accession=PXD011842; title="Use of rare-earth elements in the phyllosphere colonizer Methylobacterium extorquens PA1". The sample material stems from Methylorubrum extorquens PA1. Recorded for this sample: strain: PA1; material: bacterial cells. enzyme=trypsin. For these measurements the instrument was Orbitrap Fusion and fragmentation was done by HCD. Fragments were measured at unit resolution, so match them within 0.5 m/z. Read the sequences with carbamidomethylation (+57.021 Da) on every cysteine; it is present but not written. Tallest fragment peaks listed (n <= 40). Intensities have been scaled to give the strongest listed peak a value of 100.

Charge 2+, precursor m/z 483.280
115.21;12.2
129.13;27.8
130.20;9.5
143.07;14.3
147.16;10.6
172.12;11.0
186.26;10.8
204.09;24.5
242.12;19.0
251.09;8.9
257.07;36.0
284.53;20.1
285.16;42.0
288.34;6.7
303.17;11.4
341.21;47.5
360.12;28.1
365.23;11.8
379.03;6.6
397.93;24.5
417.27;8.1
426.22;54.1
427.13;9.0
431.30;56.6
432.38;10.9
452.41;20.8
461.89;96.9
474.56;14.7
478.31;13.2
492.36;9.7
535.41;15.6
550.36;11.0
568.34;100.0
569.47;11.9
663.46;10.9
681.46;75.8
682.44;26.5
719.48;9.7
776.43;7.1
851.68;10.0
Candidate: [Carbamyl]-AGIIHAGVGK
Probability correct: 90%
Molecular formula: C42H72N14O12 | Calculated monoisotopic mass: 964.5454 Da | Share of listed intensity explained: 70% | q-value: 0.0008 | Species: Methylorubrum extorquens
Labelled peaks:
115.21;12.2 (b1)
129.13;27.8 (y1-H2O)
130.20;9.5 (unassigned)
143.07;14.3 (unassigned)
147.16;10.6 (y1)
172.12;11.0 (b2)
186.26;10.8 (unassigned)
204.09;24.5 (y2)
242.12;19.0 (unassigned)
251.09;8.9 (unassigned)
257.07;36.0 (a3)
284.53;20.1 (unassigned)
285.16;42.0 (b3)
288.34;6.7 (unassigned)
303.17;11.4 (y3)
341.21;47.5 (y7++)
360.12;28.1 (y4)
365.23;11.8 (unassigned)
379.03;6.6 (unassigned)
397.93;24.5 (y8++)
417.27;8.1 (unassigned)
426.22;54.1 (y9++)
427.13;9.0 (unassigned)
431.30;56.6 (y5)
432.38;10.9 (y5 M+1)
452.41;20.8 (unassigned)
461.89;96.9 (unassigned)
474.56;14.7 (precursor-H2O++)
478.31;13.2 (unassigned)
492.36;9.7 (unassigned)
535.41;15.6 (b5)
550.36;11.0 (y6-H2O)
568.34;100.0 (y6)
569.47;11.9 (y6 M+1)
663.46;10.9 (b7)
681.46;75.8 (y7)
682.44;26.5 (y7 M+1)
719.48;9.7 (unassigned)
776.43;7.1 (y8-H2O)
851.68;10.0 (unassigned)